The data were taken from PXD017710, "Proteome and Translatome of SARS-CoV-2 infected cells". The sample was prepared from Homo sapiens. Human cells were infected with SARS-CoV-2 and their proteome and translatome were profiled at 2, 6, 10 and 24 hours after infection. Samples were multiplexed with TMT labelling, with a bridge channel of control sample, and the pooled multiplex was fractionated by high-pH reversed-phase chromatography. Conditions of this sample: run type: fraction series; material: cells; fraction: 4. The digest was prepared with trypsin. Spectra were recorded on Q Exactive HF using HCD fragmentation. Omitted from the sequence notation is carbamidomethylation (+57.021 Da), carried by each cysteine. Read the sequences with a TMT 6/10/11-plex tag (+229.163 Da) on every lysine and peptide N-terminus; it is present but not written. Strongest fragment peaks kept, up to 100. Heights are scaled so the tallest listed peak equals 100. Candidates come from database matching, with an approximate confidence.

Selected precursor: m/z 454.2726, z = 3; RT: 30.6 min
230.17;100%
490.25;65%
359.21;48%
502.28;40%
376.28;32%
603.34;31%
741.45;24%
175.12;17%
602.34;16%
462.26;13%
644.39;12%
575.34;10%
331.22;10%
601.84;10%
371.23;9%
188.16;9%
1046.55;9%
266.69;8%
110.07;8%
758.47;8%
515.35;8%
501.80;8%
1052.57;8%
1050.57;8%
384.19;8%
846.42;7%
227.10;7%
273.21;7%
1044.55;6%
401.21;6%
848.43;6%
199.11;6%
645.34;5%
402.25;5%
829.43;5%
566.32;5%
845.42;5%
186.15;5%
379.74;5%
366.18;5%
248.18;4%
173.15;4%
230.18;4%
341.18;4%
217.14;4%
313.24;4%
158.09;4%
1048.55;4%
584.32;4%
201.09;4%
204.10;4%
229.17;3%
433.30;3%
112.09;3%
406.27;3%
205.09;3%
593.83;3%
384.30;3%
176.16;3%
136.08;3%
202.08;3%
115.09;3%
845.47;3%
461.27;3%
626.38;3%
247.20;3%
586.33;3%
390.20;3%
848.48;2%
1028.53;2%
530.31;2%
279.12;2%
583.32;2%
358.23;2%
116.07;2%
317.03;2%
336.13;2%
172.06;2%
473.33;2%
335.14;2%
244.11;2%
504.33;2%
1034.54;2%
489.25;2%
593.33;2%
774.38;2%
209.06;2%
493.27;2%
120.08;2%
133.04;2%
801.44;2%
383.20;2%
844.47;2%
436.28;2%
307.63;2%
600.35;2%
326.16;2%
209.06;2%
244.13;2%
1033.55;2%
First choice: EMIPERK (confidence 99%)
Mods: only the fixed ones
Calculated mass: 1359.7950 Da
Mass error: +0.7 ppm
From protein: Serine/threonine-protein phosphatase 4 regulatory subunit 2 (PPP4R2, Q9NY27)
Measured neutral mass: 1359.796 Da
Identified fragments:
112.09 → R-NH3 immonium
230.17 → cleaved tag
266.69 → y2 2+
359.21 → b1
371.23 → y4-NH3 2+
376.28 → y1
379.74 → y4 2+
383.20 → int(PER)
436.28 → y5 2+
462.26 → a2
490.25 → b2
493.27 → b6 2+
501.80 → y6 2+
515.35 → y2-NH3
575.34 → a3
603.34 → b3
644.39 → y3-NH3
741.45 → y4-NH3
758.47 → y4
801.44 → a5
829.43 → b5